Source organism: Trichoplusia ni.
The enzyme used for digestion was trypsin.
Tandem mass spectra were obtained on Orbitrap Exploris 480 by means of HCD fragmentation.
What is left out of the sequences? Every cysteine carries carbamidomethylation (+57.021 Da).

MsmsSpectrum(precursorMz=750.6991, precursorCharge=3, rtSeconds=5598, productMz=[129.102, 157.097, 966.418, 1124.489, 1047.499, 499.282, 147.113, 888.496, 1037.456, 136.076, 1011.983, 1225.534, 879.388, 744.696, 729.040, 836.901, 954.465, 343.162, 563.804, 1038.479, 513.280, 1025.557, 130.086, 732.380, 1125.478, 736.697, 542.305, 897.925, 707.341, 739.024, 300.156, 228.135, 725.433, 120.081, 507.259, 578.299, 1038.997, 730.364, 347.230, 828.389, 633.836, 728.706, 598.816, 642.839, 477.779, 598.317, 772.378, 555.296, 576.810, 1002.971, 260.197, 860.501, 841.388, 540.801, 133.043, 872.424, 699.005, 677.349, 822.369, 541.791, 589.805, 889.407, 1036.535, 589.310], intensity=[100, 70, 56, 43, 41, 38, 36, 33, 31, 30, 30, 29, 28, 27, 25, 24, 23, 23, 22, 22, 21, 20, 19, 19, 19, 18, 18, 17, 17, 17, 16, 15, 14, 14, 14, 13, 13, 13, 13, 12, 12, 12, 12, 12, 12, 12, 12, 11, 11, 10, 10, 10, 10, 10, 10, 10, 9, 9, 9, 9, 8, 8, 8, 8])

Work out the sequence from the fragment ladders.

Charge 3+ and m/z 750.6991 put the neutral mass of the precursor at 2249.075 Da.

y ladder, read from the C-terminal end, beginning with water plus a proton (19.018):
y1 147.113: +128.095 = K
y2 260.197: +113.084 = L/I
y3 347.230: +87.033 = S
y4 507.259: +160.029 = C(+57.02)
y5 578.299: +71.040 = A
y6 707.341: +129.042 = E
y7 822.369: +115.028 = D
y8 879.388: +57.019 = G
y9 966.418: +87.030 = S
y10 1037.456: +71.038 = A
y11 1124.489: +87.033 = S
y12 1225.534: +101.045 = T
Spacing between the final y ion and MH+: 1024.55 = a stretch that the mass alone does not identify

b ladder as read from the N-terminus, with a proton (1.007) as the base:
b? 157.097: +156.090 = a mass that would fit R, or G + V
b? 228.135: +71.038 = A
b? 343.162: +115.027 = D
b? 725.433: +382.271 = a stretch that the mass alone does not identify
b? 888.496: +163.063 = Y
b? 1025.557: +137.061 = H

From these steps alone: [gap 156.090]AD[gap 382.271]YHTSASGDEACSLK. L = Leu or Ile.

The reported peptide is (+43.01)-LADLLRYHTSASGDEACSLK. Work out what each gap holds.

156.090: (+43.01)-L, 156.090 by calculation
382.271: LLR, 382.269 by calculation
Whole peptide: calculated 2249.075 Da, measured 2249.075.

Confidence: 85%
Fragment ions: 147.113 -> y1, 260.197 -> y2, 347.230 -> y3, 507.259 -> y4, 578.299 -> y5, 707.341 -> y6, 822.369 -> y7, 879.388 -> y8, 966.418 -> y9, 1037.456 -> y10, 1124.489 -> y11, 1225.534 -> y12, 841.388 -> y15(2+), 897.925 -> y16(2+), 954.465 -> y17(2+), 1011.983 -> y18(2+), 1047.499 -> y19(2+), 157.097 -> b1, 228.135 -> b2, 343.162 -> b3, 725.433 -> b6, 888.496 -> b7, 1025.557 -> b8, 513.280 -> b8(2+), 563.804 -> b9(2+), 642.839 -> b11(2+), 772.378 -> b14(2+), 836.901 -> b15(2+), 872.424 -> b16(2+), 130.086 -> y1-NH3, 889.407 -> y16-NH3(2+), 1002.971 -> y18-H2O(2+), 1038.997 -> y19-NH3(2+), 555.296 -> b9-NH3(2+), 598.317 -> b10-H2O(2+), 633.836 -> b11-H2O(2+), 677.349 -> b12-H2O(2+), 828.389 -> b15-NH3(2+), 129.102 -> a1, 860.501 -> a7, 744.696 -> precursor-H2O(3+), 300.156 -> int(ADL), 133.043 -> C(cam) immonium, 136.076 -> Y immonium, 598.816 -> b10-H2O(2+)+i